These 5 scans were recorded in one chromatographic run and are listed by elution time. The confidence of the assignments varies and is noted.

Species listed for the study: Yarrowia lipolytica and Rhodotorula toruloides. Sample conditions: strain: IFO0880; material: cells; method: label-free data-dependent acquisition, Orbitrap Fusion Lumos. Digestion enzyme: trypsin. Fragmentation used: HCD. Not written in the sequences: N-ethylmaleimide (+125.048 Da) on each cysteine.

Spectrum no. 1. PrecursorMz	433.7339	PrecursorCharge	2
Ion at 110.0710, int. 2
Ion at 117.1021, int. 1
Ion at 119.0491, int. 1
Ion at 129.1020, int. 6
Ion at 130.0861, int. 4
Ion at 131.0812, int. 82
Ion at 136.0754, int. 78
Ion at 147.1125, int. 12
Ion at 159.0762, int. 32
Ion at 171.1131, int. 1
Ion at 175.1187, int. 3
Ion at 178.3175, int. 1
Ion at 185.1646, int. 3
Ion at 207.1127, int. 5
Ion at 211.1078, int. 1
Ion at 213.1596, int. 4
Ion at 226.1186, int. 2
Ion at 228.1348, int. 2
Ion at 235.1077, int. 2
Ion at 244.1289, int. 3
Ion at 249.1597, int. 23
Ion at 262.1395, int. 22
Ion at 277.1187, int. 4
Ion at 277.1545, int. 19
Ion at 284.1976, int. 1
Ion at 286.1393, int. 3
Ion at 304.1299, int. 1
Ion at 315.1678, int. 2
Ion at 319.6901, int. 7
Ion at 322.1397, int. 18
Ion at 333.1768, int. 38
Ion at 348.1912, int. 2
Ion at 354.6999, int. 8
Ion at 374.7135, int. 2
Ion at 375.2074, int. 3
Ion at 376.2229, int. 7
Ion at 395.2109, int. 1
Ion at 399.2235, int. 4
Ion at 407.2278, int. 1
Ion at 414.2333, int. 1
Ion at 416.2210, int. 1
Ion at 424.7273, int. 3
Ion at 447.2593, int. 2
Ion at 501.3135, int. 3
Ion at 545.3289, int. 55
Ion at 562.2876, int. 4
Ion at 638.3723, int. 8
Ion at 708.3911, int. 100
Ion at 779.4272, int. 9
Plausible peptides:
#1 SAYLVADK [almost certain, 99%]
Molecular formula: C39H63N9O13
Precursor error: -1.5 ppm
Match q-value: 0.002
Peak annotations: y1-H2O 129.1020; y1-NH3 130.0861; a2 131.0812; imm. Y 136.0754; y1 147.1125; b2 159.0762; VA internal 171.1131; LV-CO internal 185.1646; AY-CO internal 207.1127; LV internal 213.1596; AY internal 235.1077; y2-H2O 244.1289; YL-CO internal 249.1597; y2 262.1395; YL internal 277.1545; LVA internal 284.1976; VAD internal 286.1393; b3-H2O 304.1299; y3-H2O 315.1678; b3 322.1397; y3 333.1768; AYL internal 348.1912; y6++ 354.6999; YLV internal 376.2229; LVAD internal 399.2235; y4-H2O 414.2333; p-H2O++ 424.7273; AYLV internal 447.2593; y5 545.3289; y6 708.3911; y7 779.4272

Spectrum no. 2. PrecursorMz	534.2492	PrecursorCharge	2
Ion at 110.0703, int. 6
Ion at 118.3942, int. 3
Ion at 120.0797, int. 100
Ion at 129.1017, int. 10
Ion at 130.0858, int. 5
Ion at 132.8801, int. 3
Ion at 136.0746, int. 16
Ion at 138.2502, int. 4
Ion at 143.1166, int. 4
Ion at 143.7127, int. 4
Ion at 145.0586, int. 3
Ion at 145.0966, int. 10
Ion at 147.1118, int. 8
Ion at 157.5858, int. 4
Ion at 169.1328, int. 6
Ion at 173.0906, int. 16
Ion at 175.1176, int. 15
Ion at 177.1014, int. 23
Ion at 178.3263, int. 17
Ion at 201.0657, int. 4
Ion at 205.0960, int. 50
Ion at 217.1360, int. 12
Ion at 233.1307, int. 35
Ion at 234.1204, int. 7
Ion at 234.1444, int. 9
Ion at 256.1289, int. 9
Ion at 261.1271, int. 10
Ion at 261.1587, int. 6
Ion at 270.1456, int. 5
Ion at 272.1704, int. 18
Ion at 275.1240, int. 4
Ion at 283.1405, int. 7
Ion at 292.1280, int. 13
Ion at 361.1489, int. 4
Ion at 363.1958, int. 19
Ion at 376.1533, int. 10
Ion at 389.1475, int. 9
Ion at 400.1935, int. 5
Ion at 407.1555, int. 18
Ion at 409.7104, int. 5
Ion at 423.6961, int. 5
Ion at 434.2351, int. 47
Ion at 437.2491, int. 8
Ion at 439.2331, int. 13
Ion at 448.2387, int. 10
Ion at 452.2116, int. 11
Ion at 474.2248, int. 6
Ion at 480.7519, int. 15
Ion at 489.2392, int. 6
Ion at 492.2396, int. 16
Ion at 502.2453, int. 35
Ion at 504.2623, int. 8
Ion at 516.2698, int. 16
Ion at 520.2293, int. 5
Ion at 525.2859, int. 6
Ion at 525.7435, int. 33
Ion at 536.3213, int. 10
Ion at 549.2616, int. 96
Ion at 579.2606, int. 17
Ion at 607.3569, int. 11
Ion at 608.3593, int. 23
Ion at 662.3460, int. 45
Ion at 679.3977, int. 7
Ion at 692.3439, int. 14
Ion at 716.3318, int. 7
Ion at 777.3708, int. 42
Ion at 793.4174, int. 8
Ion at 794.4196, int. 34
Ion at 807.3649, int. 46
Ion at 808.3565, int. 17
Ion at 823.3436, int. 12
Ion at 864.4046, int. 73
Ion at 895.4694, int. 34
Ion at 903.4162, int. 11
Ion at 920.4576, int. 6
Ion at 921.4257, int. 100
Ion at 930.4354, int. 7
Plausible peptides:
#1 M(+15.99)LDLSEESK [highly likely, 95%]
Molecular formula: C43H74N10O19S
Precursor error: -1.3 ppm
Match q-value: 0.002
Peak annotations: y1-H2O 129.1017; y1-NH3 130.0858; y1 147.1118; a2 233.1307; y2 234.1444; b2 261.1271; b3 376.1533; y8-NH3++ 452.2116; y4-H2O 474.2248; b4 489.2392; p-NH3++ 525.7435; y5 579.2606; y6 692.3439; y7 807.3649; y8-NH3 903.4162; y8 920.4576

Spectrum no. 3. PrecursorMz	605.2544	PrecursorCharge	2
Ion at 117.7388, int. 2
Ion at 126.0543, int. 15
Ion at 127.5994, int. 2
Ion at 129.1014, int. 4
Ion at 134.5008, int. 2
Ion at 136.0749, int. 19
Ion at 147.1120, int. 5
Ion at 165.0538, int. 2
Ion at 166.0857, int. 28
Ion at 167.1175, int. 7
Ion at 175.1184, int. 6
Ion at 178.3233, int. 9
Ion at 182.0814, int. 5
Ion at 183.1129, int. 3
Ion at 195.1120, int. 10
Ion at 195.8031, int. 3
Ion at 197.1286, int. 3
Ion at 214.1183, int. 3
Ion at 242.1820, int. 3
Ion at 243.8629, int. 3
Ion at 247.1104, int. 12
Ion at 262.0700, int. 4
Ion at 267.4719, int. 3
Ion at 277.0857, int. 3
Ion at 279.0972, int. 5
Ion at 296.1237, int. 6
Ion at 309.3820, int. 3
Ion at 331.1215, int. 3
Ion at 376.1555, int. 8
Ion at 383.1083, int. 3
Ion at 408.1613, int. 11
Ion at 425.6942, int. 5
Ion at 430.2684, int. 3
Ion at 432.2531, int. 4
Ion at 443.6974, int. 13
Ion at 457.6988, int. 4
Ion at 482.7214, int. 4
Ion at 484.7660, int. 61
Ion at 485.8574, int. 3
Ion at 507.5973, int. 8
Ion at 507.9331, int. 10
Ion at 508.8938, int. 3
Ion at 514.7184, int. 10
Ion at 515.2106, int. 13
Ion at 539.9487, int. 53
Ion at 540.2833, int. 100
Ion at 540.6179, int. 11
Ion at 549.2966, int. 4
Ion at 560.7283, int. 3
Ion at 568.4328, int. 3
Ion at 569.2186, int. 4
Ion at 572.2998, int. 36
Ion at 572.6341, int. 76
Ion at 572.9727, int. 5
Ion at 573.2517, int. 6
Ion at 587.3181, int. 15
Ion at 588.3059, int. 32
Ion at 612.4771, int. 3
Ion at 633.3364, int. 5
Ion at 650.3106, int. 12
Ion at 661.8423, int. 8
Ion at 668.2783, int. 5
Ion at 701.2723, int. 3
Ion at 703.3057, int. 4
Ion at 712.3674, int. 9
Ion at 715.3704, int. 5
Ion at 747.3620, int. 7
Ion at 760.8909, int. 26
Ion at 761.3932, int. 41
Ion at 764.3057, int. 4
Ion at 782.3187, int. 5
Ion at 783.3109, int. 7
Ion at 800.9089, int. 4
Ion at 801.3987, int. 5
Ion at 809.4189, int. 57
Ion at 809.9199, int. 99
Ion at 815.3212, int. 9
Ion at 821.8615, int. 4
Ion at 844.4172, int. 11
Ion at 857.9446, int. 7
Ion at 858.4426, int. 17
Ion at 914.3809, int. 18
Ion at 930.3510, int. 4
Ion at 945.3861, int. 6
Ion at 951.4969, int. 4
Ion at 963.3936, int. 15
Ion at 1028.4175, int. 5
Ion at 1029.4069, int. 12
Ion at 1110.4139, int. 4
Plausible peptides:
#1 VM(+15.99)EMGHNVNY [highly likely, 90%]
Molecular formula: C50H76N14O17S2
Precursor error: -1.0 ppm
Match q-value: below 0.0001
Peak annotations: imm. Y 136.0749; y1 182.0814; b2-CH4SO 183.1129; b2 247.1104; y2-NH3 279.0972; y2 296.1237; b3 376.1555; b7++ 408.1613; b8++ 457.6988; b9++ 514.7184; p-CH4SO++ 573.2517; b6 701.2723; y6 703.3057; b7 815.3212; b8 914.3809; y8-H2O 945.3861; y8 963.3936; b9 1028.4175; y9 1110.4139

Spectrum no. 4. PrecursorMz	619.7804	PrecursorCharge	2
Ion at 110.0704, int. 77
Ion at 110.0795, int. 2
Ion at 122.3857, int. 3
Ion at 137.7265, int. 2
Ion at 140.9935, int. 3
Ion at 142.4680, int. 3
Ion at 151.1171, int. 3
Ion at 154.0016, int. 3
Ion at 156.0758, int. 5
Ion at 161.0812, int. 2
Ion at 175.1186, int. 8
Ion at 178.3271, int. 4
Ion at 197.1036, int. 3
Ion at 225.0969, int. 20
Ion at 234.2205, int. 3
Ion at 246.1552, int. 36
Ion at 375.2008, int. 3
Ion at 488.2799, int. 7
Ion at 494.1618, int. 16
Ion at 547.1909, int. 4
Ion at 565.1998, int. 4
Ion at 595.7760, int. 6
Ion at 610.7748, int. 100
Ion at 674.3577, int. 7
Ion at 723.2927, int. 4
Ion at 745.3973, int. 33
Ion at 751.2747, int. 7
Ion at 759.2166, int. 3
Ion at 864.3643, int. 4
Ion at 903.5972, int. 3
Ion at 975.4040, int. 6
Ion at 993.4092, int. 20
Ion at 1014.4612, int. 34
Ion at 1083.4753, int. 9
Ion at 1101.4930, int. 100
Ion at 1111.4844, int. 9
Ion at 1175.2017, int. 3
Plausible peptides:
#1 HSN(-17.03)GDAWLEAR [more likely than not, 70%]
Peak annotations: imm. H 110.0704; y1 175.1186; a2 197.1036; b2 225.0969; y2 246.1552; y3 375.2008; y4 488.2799; b5 494.1618; b6-H2O 547.1909; b6 565.1998; p-H2O++ 610.7748; y5 674.3577; y6 745.3973; b7 751.2747; b8 864.3643; b9-H2O 975.4040; b9 993.4092; y9 1014.4612; y10-H2O 1083.4753; y10 1101.4930

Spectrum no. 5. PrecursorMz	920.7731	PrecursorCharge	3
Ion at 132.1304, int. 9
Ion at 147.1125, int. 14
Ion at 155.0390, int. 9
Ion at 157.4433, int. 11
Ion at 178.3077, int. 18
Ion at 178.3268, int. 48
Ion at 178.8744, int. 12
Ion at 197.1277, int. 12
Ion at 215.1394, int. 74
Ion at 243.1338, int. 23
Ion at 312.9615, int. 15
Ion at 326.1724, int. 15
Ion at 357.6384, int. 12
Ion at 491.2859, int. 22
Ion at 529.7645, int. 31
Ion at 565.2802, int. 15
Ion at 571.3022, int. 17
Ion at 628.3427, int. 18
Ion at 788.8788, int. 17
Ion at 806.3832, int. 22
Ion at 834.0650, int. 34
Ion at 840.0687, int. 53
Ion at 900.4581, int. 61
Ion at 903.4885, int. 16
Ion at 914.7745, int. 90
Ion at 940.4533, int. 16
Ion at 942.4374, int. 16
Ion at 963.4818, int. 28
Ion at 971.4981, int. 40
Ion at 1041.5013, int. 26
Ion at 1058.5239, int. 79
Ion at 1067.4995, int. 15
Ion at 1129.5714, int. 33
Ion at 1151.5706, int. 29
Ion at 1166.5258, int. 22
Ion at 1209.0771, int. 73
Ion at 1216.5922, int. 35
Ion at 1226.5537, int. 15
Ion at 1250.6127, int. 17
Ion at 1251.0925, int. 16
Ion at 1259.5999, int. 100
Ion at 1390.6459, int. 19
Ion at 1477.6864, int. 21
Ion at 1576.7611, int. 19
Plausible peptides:
#1 ELTN(+0.98)GTSMHLVVSSSSASASNAHGSSIK [highly likely, 90%]
Molecular formula: C112H186N34O45S
Precursor error: -2.1 ppm
Species: Rhodotorula toruloides
Peak annotations: y1 147.1125; a2 215.1394; b2 243.1338; b3-H2O 326.1724; y5 491.2859; y11++ 529.7645; y12++ 565.2802; y6 628.3427; y17++ 788.8788; y25+++ 806.3832; y26+++ 840.0687; y9 900.4581; p-H2O+++ 914.7745; y20++ 963.4818; y10 971.4981; y11-NH3 1041.5013; y11 1058.5239; b10-H2O 1067.4995; y12 1129.5714; y24++ 1151.5706; y25++ 1209.0771; y13 1216.5922; y26-H2O++ 1250.6127; y26-NH3++ 1251.0925; y26++ 1259.5999; y15 1390.6459; y16 1477.6864; y17 1576.7611